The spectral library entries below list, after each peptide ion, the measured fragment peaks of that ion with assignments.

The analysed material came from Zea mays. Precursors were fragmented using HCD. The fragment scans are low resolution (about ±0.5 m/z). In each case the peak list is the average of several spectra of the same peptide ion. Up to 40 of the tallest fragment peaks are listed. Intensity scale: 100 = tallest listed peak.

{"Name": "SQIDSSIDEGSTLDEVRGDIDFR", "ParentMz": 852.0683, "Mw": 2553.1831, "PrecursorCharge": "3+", "peaks": [[129.4, 9], [135.9, 10], [157.1, 13, "y1-18"], [159.1, 8], [175.1, 14, "y1"], [181.1, 14], [185.2, 11], [199.1, 9, "b2-17"], [216.1, 62, "b2"], [322.2, 100, "y2"], [323.2, 17], [329.3, 11, "b3"], [385.3, 8], [541.4, 11], [550.3, 13, "y4"], [554.0, 15, "y9^2+"], [688.5, 8], [759.5, 9], [790.6, 24, "y14^2+"], [855.2, 41, "y15^2+"], [856.1, 11], [912.7, 41, "y16^2+"], [913.6, 11], [969.3, 23, "y17^2+"], [988.5, 15], [992.4, 12], [1012.8, 30, "y18^2+"], [1047.6, 8], [1056.3, 52, "y19^2+"], [1057.2, 12], [1087.6, 10], [1104.7, 21, "y20-18^2+"], [1105.7, 11], [1113.8, 60, "y20^2+"], [1114.6, 17], [1170.4, 40, "y21^2+"], [1171.2, 16], [1205.8, 18], [1206.8, 14], [1502.8, 9]]}
Est. probability: 0.99